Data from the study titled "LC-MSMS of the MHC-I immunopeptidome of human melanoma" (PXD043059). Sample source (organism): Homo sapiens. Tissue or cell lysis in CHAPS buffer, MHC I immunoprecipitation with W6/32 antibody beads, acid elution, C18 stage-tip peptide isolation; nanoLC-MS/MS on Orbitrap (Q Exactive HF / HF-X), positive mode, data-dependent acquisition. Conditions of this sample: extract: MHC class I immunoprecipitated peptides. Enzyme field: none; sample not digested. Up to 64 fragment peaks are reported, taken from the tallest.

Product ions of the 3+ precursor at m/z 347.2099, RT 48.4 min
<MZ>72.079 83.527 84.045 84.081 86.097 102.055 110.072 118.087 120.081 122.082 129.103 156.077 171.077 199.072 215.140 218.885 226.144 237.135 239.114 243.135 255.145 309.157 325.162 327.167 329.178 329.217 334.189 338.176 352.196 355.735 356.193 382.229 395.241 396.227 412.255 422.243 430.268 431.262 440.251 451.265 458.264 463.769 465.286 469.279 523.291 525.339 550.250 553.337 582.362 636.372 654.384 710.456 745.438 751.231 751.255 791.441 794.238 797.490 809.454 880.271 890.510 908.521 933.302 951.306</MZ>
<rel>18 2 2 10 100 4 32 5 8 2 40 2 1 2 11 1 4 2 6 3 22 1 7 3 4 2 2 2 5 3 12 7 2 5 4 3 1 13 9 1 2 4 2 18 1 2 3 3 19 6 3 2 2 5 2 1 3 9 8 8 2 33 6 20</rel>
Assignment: LESKILTHV (99%)
Modified residues: none
Precursor error: +0.5 ppm
Share of listed intensity explained: 65%
Cleavages seen: 8 of 8
Protein: SUN domain-containing protein 2 (SUN2, Q9UH99)
Precursor neutral mass: 1038.608 Da
Order not fixed by the main ion series: none
What each peak is:
- 118.09: y1
- 255.15: y2
- 356.19: y3
- 469.28: y4
- 582.36: y5
- 710.46: y6
- 355.74: y6^2+
- 797.49: y7
- 463.77: y8^2+
- 243.14: b2
- 458.26: b4
- 237.14: y2-H2O
- 451.27: y4-H2O
- 908.52: y8-H2O
- 440.25: b4-H2O
- 553.34: b5-H2O
- 215.14: a2
- 430.27: a4
- 239.11: int. TH
- 329.22: int. SKI
- 334.19: int. LTH-H2O
- 352.20: int. LTH
- 465.29: int. ILTH
- 72.08: imm(V)
- 84.05: imm(E-H2O)
- 84.08: imm(K-NH3)
- 86.10: imm(L/I)
- 102.06: imm(E)
- 110.07: imm(H)